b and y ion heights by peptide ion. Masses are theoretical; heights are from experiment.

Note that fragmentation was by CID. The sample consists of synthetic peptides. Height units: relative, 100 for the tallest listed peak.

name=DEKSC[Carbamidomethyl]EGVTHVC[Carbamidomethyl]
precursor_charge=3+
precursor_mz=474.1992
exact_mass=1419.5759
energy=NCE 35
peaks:
179.048 <10> <y1>
245.077 <18> <b2>
258.615 <2> <y4++>
278.117 <7> <y2>
308.150 <8> <y5++>
310.621 <3> <b5++>
336.660 <8> <y6++>
373.172 <6> <b3>
375.142 <29> <b6++>
401.182 <3> <y7++>
403.653 <22> <b7++>
415.176 <8> <y3>
453.187 <29> <b8++>
460.204 <4> <b4>
503.711 <6> <b9++>
516.224 <100> <y4>
524.713 <3> <y9++>
572.240 <8> <b10++>
588.760 <52> <y10++>
615.292 <23> <y5>
620.234 <8> <b5>
621.775 <22> <b11++>
653.282 <4> <y11++>
672.313 <45> <y6>
749.277 <11> <b6>
801.356 <4> <y7>
806.299 <18> <b7>
END

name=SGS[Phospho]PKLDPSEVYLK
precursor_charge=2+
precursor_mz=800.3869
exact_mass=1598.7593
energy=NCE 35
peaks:
260.197 <3> <y2>
312.059 <2> <b3>
423.260 <7> <y3>
522.329 <9> <y4>
537.207 <2> <b5>
539.726 <2> <b10++>
589.260 <4> <b11++>
596.335 <4> <y10++>
644.861 <100> <y11++>
650.291 <5> <b6>
651.371 <2> <y5>
670.792 <6> <b12++>
727.334 <2> <b13++>
728.360 <4> <y12++>
738.403 <1> <y6>
756.871 <1> <y13++>
765.318 <32> <b7>
835.456 <64> <y7>
950.483 <15> <y8>
1063.567 <16> <y9>
1078.445 <6> <b10>
1177.514 <8> <b11>
1191.662 <1> <y10>
1288.715 <4> <y11>
1340.577 <4> <b12>
1453.661 <4> <b13>
END

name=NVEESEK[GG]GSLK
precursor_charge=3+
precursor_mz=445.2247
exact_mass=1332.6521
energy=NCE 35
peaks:
147.113 <1> <y1>
214.119 <11> <b2>
323.698 <5> <y5++>
343.161 <2> <b3>
347.229 <2> <y3>
388.219 <1> <y6++>
404.250 <9> <y4>
431.735 <5> <y7++>
465.712 <1> <b7++>
472.204 <5> <b4>
496.256 <4> <y8++>
560.778 <100> <y9++>
594.281 <1> <b10++>
610.312 <11> <y10++>
646.388 <2> <y5>
END

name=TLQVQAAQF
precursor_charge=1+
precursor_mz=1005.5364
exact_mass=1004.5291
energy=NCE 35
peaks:
343.198 <4> <b3>
365.182 <1> <y3>
436.219 <2> <y4>
442.266 <6> <b4>
564.278 <19> <y5>
570.325 <14> <b5>
641.362 <34> <b6>
663.346 <10> <y6>
712.399 <73> <b7>
791.405 <12> <y7>
840.457 <100> <b8>
END

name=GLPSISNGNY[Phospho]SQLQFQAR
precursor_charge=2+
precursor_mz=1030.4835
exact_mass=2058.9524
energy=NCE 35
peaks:
374.215 <4> <y3>
468.282 <2> <b5>
521.283 <12> <y4>
555.314 <1> <b6>
649.342 <14> <y5>
669.357 <1> <b7>
762.426 <9> <y6>
796.846 <2> <y13++>
840.421 <1> <b9>
853.388 <3> <y14++>
890.484 <4> <y7>
896.904 <4> <y15++>
945.431 <100> <y16++>
977.516 <14> <y8>
1001.973 <3> <y17++>
1083.451 <2> <b10>
1170.483 <2> <b11>
1220.546 <5> <y9>
1298.541 <3> <b12>
1334.589 <4> <y10>
1391.610 <12> <y11>
1411.625 <4> <b13>
1505.653 <8> <y12>
1539.684 <5> <b14>
1592.685 <17> <y13>
1686.752 <2> <b15>
1814.811 <2> <b16>
1885.848 <2> <b17>
END

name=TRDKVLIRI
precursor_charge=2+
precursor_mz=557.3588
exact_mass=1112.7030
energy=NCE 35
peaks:
258.156 <2> <b2>
300.677 <1> <b5++>
357.219 <2> <b6++>
373.183 <8> <b3>
428.784 <2> <y7++>
491.811 <25> <b8++>
501.278 <100> <b4>
506.835 <1> <y8++>
514.371 <4> <y4>
613.440 <1> <y5>
713.430 <2> <b6>
741.535 <8> <y6>
826.515 <3> <b7>
856.561 <5> <y7>
982.616 <1> <b8>
END

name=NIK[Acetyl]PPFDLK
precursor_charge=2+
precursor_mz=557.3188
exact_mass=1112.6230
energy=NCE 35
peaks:
228.134 <8> <b2>
260.197 <5> <y2>
398.240 <56> <b3>
443.755 <33> <y7++>
500.297 <4> <y8++>
619.345 <1> <y5>
716.398 <100> <y6>
854.441 <4> <b7>
886.503 <44> <y7>
967.525 <1> <b8>
END

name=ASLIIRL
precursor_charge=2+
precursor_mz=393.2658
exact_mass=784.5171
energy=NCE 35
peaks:
132.102 <7> <y1>
159.076 <17> <b2>
272.160 <17> <b3>
288.203 <16> <y2>
314.231 <62> <y5++>
327.719 <26> <b6++>
357.747 <27> <y6++>
385.245 <49> <b4>
401.287 <100> <y3>
498.329 <10> <b5>
514.371 <89> <y4>
627.455 <60> <y5>
654.430 <23> <b6>
714.487 <3> <y6>
END

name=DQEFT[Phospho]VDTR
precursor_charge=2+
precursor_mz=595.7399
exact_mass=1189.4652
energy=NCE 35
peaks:
175.119 <8> <y1>
244.093 <52> <b2>
245.635 <6> <y4++>
276.167 <87> <y2>
336.142 <6> <y5++>
373.135 <51> <b3>
391.194 <100> <y3>
409.676 <7> <y6++>
474.197 <13> <y7++>
490.262 <29> <y4>
520.204 <44> <b4>
538.226 <30> <y8++>
671.276 <56> <y5>
701.218 <3> <b5>
800.286 <21> <b6>
818.344 <75> <y6>
915.313 <32> <b7>
947.387 <51> <y7>
1016.361 <5> <b8>
END

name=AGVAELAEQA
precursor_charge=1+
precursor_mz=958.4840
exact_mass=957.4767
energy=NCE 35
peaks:
428.214 <3> <b5>
531.277 <5> <y5>
541.298 <11> <b6>
612.335 <20> <b7>
660.320 <4> <y6>
731.357 <3> <y7>
741.378 <45> <b8>
830.425 <1> <y8>
869.436 <100> <b9>
887.447 <4> <y9>
END

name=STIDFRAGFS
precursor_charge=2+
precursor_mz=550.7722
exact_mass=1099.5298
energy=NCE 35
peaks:
189.087 <16> <b2>
253.118 <13> <y2>
302.171 <6> <b3>
310.140 <3> <y3>
342.677 <1> <y6++>
381.177 <18> <y4>
396.206 <5> <b7++>
400.190 <2> <y7++>
417.198 <43> <b4>
424.717 <4> <b8++>
456.732 <82> <y8++>
498.251 <58> <b9++>
507.256 <15> <y9++>
537.278 <30> <y5>
564.266 <6> <b5>
684.346 <50> <y6>
720.367 <29> <b6>
791.405 <12> <b7>
799.373 <100> <y7>
848.426 <16> <b8>
912.457 <56> <y8>
995.495 <10> <b9>
END

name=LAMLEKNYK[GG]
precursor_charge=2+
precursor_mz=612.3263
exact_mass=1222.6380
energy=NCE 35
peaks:
185.128 <6> <b2>
261.156 <27> <y1>
316.169 <21> <b3>
424.219 <17> <y2>
429.253 <11> <b4>
454.745 <6> <y6++>
482.252 <5> <b8++>
520.266 <100> <y7++>
538.262 <14> <y3>
555.784 <99> <y8++>
558.296 <15> <b5>
666.357 <37> <y4>
686.391 <5> <b6>
795.400 <81> <y5>
800.433 <11> <b7>
908.484 <47> <y6>
963.497 <35> <b8>
1039.524 <21> <y7>
1110.561 <2> <y8>
END

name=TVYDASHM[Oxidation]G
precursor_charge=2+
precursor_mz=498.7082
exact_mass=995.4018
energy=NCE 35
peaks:
201.123 <27> <b2>
223.075 <1> <y2>
360.134 <3> <y3>
364.187 <5> <b3>
387.674 <1> <b7++>
398.650 <15> <y7++>
447.166 <9> <y4>
448.184 <2> <y8++>
461.192 <3> <b8++>
479.214 <5> <b4>
518.203 <5> <y5>
550.251 <4> <b5>
633.230 <12> <y6>
637.283 <1> <b6>
796.293 <100> <y7>
END